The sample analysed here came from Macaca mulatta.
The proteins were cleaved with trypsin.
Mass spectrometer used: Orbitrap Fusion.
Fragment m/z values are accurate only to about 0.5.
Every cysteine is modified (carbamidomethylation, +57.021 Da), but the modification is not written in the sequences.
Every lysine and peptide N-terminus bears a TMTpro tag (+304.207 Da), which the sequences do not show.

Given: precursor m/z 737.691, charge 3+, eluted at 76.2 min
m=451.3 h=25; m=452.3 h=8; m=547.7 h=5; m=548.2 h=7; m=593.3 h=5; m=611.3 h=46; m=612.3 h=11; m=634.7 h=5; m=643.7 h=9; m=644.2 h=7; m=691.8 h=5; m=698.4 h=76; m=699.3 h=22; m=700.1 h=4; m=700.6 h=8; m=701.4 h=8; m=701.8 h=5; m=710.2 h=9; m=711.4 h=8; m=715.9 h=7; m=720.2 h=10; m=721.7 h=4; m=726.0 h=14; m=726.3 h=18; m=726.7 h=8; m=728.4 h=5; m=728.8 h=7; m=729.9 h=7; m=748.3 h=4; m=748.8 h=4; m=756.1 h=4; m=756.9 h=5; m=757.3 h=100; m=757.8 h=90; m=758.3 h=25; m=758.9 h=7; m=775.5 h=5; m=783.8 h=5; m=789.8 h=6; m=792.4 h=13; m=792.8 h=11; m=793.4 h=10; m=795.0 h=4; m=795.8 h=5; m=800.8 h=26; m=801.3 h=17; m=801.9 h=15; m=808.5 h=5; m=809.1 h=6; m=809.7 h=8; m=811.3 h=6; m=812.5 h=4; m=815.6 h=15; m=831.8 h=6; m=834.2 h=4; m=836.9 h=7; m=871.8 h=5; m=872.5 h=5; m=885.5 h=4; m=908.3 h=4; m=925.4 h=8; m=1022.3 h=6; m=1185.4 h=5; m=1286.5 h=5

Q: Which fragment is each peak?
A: 451.3 [y1 +K]; 611.3 [y2 +C]; 698.4 [y3 +S]; 811.3 [y4 +L]; 925.4 [y5 +N]; 775.5 [b3 +FYC]; 1022.3 [b5 +SC]; 1185.4 [b6 +Y]; 1286.5 [b7 +T]; 643.7 [b7^2+]; 757.3 [b9^2+ +NL]; 800.8 [b10^2+ +S]; 612.3 [y2 isotope]; 699.3 [y3 isotope]

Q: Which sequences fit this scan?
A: FYCSCYTNLSCK [high, 99%]

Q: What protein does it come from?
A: Hyaluronidase (EGK_14090, A0A8J8Y560), residues 433 to 444 (other genes whose proteins hold it: 1).

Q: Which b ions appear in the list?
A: b3, b5, b6, b7, b9 and b10.

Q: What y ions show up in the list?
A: y1, y2, y3, y4 and y5.

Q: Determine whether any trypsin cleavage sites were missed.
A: Count: 0.